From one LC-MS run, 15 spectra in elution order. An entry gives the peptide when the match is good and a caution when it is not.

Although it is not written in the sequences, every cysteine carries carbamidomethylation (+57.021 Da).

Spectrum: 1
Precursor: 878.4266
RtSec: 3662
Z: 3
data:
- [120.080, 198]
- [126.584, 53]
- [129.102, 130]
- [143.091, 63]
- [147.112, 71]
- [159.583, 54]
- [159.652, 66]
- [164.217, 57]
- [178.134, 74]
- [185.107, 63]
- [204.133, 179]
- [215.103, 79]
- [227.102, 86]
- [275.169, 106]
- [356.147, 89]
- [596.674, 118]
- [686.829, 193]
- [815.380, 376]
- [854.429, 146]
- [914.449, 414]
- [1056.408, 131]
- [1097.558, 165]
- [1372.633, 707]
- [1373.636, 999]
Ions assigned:
147.112 y1 +K
204.133 y2 +G
275.169 y3 +A
854.429 y8
1372.633 y12
686.829 y12++
215.103 b2 +VD
815.380 b7
914.449 b8 +V
129.102 y1-H2O
227.102 int. PE
356.147 int. PEE
120.080 imm. F
1373.636 y12 13C
Best hit: VDEEKDVVVTFPEEYHAEELAGK
Probability: 90%
Competing matches: none
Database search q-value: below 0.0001

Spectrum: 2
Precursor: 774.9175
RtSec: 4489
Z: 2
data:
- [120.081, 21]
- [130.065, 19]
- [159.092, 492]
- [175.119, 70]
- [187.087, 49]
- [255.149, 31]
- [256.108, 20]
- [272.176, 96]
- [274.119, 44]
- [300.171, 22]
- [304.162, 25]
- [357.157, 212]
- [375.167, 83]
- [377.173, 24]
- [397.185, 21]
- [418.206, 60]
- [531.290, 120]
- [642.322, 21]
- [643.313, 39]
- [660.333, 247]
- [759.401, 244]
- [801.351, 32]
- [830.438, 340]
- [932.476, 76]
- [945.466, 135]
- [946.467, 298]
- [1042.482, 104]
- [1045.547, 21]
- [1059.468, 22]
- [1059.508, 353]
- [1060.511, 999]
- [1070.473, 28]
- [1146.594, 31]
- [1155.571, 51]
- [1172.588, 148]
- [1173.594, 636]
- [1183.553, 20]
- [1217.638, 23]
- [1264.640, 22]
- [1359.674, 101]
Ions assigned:
932.476 y8
1045.547 y9 +L
1146.594 y10 +T
1217.638 y11 +A
120.081 imm. F
Best hit: ALFATLSNQELVDK
Probability: 90%
Competing matches: none
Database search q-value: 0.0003

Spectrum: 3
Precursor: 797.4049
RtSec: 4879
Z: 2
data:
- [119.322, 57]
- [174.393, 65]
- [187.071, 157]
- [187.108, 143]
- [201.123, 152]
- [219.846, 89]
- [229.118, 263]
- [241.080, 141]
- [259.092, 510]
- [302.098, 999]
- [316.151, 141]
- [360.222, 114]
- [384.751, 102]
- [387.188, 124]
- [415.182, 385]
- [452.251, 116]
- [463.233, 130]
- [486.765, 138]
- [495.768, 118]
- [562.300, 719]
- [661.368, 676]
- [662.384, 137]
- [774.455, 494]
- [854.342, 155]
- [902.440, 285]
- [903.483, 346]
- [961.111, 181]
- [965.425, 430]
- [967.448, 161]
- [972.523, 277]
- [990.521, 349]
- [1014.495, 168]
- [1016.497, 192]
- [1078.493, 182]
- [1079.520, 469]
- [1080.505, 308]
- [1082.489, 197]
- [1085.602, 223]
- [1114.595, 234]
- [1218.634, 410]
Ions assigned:
463.233 b4
562.300 b5 +V
661.368 b6 +V
774.455 b7 +I
903.483 b8 +E
452.251 b8++
990.521 b9 +S
495.768 b9++
1218.634 b11 +ID
259.092 y2-H2O
1014.495 y9-H2O
972.523 b9-H2O
486.765 b9-H2O++
1085.602 b10-H2O
201.123 int. SI
229.118 int. ID
316.151 int. SID
Best hit: PLHDVVIESIDVEE
Probability: 90%
Competing matches: none

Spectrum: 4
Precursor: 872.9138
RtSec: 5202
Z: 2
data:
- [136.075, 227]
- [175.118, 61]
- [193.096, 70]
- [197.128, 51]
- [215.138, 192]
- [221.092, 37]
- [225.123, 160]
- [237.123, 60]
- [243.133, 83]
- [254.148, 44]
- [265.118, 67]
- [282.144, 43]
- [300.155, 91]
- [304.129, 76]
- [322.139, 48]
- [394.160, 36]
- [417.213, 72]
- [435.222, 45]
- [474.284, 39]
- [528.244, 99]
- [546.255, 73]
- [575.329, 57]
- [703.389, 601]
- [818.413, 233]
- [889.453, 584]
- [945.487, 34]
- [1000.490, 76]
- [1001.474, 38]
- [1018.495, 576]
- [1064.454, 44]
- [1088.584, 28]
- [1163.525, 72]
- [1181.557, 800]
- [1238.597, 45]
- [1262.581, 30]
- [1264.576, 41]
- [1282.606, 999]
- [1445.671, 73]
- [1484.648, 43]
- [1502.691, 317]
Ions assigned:
175.118 y1 +R
474.284 y3 +WL
575.329 y4 +T
703.389 y6 +GA
818.413 y7 +D
889.453 y8 +A
1018.495 y9 +E
1181.557 y10 +Y
1282.606 y11 +T
1445.671 y12 +Y
1502.691 y13 +G
243.133 b2 +EL
300.155 b3 +G
1000.490 y9-H2O
1001.474 y9-NH3
225.123 b2-H2O
282.144 b3-H2O
546.255 b5-H2O
215.138 a2
193.096 int. GY-CO
221.092 int. GY
237.123 int. YT-CO
265.118 int. YT
304.129 int. GYT-H2O
322.139 int. GYT
394.160 int. TYE
435.222 int. LGYT
136.075 imm. Y
Best hit: ELGYTYEADGATWLR
Probability: 99%
Competing matches: none
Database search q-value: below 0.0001

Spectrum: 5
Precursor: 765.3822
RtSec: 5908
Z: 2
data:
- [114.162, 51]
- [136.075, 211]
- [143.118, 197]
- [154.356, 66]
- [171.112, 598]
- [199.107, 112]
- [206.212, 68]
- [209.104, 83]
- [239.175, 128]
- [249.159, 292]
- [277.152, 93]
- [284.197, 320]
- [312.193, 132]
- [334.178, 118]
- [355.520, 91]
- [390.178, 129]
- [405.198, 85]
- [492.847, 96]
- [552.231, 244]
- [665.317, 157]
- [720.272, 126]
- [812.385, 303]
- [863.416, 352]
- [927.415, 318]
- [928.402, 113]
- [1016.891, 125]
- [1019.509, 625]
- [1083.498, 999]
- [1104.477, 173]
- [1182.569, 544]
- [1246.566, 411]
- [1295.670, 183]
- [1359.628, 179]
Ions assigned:
405.198 y3 +EEK
552.231 y4 +M(ox)
665.317 y5 +L
812.385 y6 +F
927.415 y7 +D
1083.498 y9 +GV
1246.566 y10 +Y
171.112 b2 +VA
284.197 b3 +L
863.416 y7-CH4SO
1019.509 y9-CH4SO
1182.569 y10-CH4SO
143.118 a2
249.159 int. LY-CO
277.152 int. LY
334.178 int. LYG
136.075 imm. Y
Best hit: VALYGVDFLM(ox)EEK
Probability: 99%
Competing matches: none
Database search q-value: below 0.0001

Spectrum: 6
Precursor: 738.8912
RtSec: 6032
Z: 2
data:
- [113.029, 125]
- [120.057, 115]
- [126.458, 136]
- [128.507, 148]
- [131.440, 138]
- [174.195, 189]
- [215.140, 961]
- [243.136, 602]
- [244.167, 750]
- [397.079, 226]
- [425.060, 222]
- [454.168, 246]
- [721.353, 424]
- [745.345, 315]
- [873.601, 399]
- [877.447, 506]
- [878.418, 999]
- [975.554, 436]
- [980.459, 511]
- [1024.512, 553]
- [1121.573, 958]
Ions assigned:
244.167 y2 +PK
877.447 y8
1024.512 y9 +F
1121.573 y10 +P
243.136 b2 +EI
215.140 a2
Best hit: EILPFTAQAFDPK
Probability: 90%
Competing matches: none
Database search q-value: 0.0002

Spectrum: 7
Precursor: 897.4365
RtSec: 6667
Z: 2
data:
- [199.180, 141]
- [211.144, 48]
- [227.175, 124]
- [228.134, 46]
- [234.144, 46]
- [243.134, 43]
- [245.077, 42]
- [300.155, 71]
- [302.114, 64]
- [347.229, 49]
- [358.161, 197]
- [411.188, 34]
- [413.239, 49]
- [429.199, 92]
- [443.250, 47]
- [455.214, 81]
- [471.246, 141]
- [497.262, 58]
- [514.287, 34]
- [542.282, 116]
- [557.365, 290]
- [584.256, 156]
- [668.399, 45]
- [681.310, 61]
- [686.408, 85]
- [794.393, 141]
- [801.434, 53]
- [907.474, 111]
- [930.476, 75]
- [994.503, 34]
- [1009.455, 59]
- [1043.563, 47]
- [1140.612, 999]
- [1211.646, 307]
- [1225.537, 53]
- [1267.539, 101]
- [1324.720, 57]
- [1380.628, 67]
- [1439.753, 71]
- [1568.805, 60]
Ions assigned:
1225.537 y11
228.134 b2 +LN
Best hit: LNIEVFADGADIEEMK
Probability: 60%
Competing matches: none
Probable co-eluting peptide: ILEDLAPLEDEPIISK (2+, m/z 897.99): b2 227.175, y2 234.144, y3 347.229, b4 471.246, y5 557.365, y6 686.408, y7 801.434, y8 930.476, y9 1043.563, y10 1140.612, y11 1211.646, y14 1568.805

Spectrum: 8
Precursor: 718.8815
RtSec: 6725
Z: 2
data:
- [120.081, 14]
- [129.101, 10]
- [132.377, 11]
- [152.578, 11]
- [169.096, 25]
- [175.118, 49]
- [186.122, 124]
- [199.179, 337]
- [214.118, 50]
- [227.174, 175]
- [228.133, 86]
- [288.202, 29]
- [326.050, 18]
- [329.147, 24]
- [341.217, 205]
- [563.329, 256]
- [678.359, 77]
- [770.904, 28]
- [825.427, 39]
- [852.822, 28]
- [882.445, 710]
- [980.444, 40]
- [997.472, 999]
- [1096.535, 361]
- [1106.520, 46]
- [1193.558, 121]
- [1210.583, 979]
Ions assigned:
175.118 y1 +R
288.202 y2 +L
563.329 y4 +FQ
678.359 y5 +D
825.427 y6 +F
882.445 y7 +G
997.472 y8 +D
1096.535 y9 +V
1210.583 y10 +N
227.174 b2 +II
341.217 b3 +N
980.444 y8-NH3
1193.558 y10-NH3
199.179 a2
186.122 int. NV-CO
214.118 int. NV
228.133 int. IN
329.147 int. NVD
120.081 imm. F
Best hit: IINVDGFDFQLR
Probability: 99%
Competing matches: none
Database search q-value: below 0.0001

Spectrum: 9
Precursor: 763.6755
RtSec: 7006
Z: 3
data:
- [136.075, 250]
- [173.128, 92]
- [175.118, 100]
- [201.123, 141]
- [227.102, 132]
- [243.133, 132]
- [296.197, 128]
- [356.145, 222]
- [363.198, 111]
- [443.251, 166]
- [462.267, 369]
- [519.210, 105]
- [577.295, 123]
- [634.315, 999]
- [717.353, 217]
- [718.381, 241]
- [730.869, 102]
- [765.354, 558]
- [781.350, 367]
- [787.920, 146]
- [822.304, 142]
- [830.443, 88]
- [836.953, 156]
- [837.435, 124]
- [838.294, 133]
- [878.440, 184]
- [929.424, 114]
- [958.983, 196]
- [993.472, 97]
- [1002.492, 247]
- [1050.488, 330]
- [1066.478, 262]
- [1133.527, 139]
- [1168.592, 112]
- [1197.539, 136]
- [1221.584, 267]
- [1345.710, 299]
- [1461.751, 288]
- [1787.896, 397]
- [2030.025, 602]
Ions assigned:
175.118 y1 +R
363.198 y3 +TS
462.267 y4 +V
577.295 y5 +D
634.315 y6 +G
765.354 y7 +M
878.440 y8 +I
993.472 y9 +D
1050.488 y10 +G
1197.539 y11 +M(ox)
201.123 b2 +VT
443.251 b4 +IE
929.424 b8
1133.527 y11-CH4SO
296.197 b3-H2O
173.128 a2
227.102 int. PE
243.133 int. IE
356.145 int. PEE
519.210 int. PEEY
136.075 imm. Y
Best hit: VTIEMPEEYM(ox)GDIMGDVTSR
Probability: 98%
Competing matches: none
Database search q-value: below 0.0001

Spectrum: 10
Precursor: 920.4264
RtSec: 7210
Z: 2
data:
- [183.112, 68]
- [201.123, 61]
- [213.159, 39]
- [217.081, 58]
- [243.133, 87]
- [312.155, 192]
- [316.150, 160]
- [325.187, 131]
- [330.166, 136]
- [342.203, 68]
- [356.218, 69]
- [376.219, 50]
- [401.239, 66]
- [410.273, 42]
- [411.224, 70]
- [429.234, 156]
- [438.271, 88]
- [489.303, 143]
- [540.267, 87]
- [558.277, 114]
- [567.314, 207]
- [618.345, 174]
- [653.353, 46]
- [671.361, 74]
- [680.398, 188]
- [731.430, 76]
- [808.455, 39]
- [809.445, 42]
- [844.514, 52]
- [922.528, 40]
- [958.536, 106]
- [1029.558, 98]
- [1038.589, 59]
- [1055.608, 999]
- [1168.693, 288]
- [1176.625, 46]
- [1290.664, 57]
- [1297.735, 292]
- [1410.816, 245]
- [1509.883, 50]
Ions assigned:
958.536 y8
1029.558 y9 +A
1176.625 y10 +F
1290.664 y11 +N
217.081 a2
Best hit: EDASM(ox)NFAAIDELLER
Probability: 90%
Competing matches: none
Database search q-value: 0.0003
Probable co-eluting peptide: ISEVLELPNLIEIQTK (2+, m/z 920.03): b2 201.123, b3 330.166, y3 376.219, b4 429.234, y4 489.303, y5 618.345, b6 671.361, y6 731.430, y7 844.514, y9 1055.608, y10 1168.693, y11 1297.735, y12 1410.816, y13 1509.883

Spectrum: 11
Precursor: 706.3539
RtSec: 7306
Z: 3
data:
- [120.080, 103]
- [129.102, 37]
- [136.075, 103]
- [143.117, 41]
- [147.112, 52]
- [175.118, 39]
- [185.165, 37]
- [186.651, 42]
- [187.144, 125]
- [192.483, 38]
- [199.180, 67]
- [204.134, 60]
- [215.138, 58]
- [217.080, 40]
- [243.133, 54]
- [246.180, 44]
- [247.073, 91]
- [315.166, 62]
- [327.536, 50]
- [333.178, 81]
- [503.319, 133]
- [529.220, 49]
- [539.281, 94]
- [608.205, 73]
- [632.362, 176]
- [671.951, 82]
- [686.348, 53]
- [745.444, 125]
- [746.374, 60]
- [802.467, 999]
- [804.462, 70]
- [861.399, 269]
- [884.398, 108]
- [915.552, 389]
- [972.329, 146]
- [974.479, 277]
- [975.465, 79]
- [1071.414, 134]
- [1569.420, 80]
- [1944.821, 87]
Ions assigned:
147.112 y1 +K
246.180 y2 +V
503.319 y5 +GTV
632.362 y6 +E
745.444 y7 +L
802.467 y8 +G
915.552 y9 +L
247.073 b2 +MD
129.102 y1-H2O
215.138 y4-NH3++
608.205 b5-H2O
972.329 b9-H2O
1071.414 b10-H2O
217.080 int. SE
243.133 int. LE
136.075 imm. Y
Best hit: MDYSEYGGSVLLGLEGTVVK
Probability: 90%
Competing matches: none
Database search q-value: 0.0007

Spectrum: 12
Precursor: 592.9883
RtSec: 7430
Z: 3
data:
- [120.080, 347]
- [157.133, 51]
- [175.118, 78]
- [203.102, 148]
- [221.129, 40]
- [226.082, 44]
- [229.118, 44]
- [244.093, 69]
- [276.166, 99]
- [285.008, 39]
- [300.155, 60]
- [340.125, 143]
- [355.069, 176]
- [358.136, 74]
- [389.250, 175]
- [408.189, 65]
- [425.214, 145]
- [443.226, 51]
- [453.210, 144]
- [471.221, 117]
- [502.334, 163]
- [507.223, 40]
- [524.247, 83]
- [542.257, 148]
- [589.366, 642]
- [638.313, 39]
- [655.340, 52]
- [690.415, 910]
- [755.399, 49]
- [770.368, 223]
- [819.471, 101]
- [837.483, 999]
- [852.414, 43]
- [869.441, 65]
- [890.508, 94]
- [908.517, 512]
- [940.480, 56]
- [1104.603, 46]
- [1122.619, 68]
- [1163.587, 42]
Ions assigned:
175.118 y1 +R
276.166 y2 +T
389.250 y3 +L
502.334 y4 +L
589.366 y5 +S
690.415 y6 +T
837.483 y7 +F
908.517 y8 +A
1122.619 y10 +DV
244.093 b2 +EN
358.136 b3 +N
471.221 b4 +I
542.257 b5 +A
655.340 b6 +I
770.368 b7 +D
869.441 b8 +V
940.480 b9 +A
819.471 y7-H2O
890.508 y8-H2O
1104.603 y10-H2O
226.082 b2-H2O
340.125 b3-H2O
453.210 b4-H2O
524.247 b5-H2O
638.313 b6-NH3
852.414 b8-NH3
443.226 a4
229.118 int. ID
300.155 int. AID
120.080 imm. F
Best hit: ENNIAIDVAFTSLLTR
Probability: 99%
Competing matches: none
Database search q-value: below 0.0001

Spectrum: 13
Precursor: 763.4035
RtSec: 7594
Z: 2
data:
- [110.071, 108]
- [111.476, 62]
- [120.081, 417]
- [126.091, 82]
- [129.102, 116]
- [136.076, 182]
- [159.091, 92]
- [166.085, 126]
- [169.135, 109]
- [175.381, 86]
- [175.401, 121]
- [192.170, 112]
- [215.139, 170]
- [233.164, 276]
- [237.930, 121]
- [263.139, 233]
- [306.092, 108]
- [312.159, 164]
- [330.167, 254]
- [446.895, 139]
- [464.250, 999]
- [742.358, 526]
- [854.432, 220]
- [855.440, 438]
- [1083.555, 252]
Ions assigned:
464.250 y4
855.440 y7 +FMI
1083.555 y9 +LD
215.139 b2 +LT
330.167 b3 +D
129.102 y1-H2O
312.159 b3-H2O
120.081 imm. F
136.076 imm. Y
Best hit: LTDLLDFMIPGYK
Probability: 90%
Competing matches: none
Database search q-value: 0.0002

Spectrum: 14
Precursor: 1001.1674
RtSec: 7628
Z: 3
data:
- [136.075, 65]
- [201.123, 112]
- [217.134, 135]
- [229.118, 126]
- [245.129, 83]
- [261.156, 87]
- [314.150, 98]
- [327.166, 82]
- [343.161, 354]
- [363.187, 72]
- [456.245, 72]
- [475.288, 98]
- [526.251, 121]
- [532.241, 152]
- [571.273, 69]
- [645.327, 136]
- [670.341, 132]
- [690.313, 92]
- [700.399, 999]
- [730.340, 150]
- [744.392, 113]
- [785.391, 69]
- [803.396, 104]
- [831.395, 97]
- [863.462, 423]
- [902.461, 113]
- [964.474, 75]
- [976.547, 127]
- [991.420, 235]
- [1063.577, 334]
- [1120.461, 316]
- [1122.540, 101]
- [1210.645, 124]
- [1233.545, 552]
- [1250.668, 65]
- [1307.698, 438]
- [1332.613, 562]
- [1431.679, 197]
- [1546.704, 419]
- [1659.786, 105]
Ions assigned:
261.156 y2 +NK
475.288 y4 +TI
700.399 y6 +PQ
863.462 y7 +Y
976.547 y8 +L
1063.577 y9 +S
1210.645 y10 +F
1307.698 y11 +P
690.313 b7
803.396 b8 +I
902.461 b9 +V
1122.540 b11 +GY
201.123 int. SL
217.134 int. PF-CO
229.118 int. LD
245.129 int. PF
327.166 int. PQT
532.241 int. PFTGE
645.327 int. PFTGEI
136.075 imm. Y
Best hit: ASPFTGEIVGYLDTENPFSLYPQTINK
Probability: 90%
Competing matches: none
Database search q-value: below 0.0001

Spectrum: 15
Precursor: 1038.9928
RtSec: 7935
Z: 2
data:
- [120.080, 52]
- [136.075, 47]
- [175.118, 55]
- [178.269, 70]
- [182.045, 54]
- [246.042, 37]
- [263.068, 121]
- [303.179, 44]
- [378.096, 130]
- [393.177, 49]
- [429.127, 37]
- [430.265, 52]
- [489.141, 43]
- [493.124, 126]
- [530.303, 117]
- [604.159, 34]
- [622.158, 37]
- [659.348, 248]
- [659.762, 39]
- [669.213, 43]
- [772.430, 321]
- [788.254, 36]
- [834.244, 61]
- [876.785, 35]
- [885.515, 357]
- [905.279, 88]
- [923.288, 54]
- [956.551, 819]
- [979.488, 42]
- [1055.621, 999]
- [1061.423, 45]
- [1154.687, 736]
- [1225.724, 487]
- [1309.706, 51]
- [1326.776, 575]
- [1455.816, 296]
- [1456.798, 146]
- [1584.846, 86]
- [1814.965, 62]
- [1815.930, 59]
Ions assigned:
175.118 y1 +R
303.179 y2 +Q
530.303 y4 +NI
659.348 y5 +E
772.430 y6 +I
885.515 y7 +L
956.551 y8 +A
1055.621 y9 +V
1154.687 y10 +V
1225.724 y11 +A
1326.776 y12 +T
1455.816 y13 +E
1584.846 y14 +E
263.068 b2 +DM(ox)
378.096 b3 +D
493.124 b4 +D
622.158 b5 +E
923.288 b8 +ETA
429.127 b4-CH4SO
604.159 b5-H2O
788.254 b7-CH4SO
834.244 b7-H2O
905.279 b8-H2O
Best hit: DM(ox)DDEETAVVALIENIQR
Probability: 99%
Competing matches: none
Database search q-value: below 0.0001

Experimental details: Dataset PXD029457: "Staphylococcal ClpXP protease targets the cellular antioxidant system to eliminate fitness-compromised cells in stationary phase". The analysed material came from Staphylococcus aureus. The sample was digested using trypsin. The instrument was Orbitrap Fusion Lumos.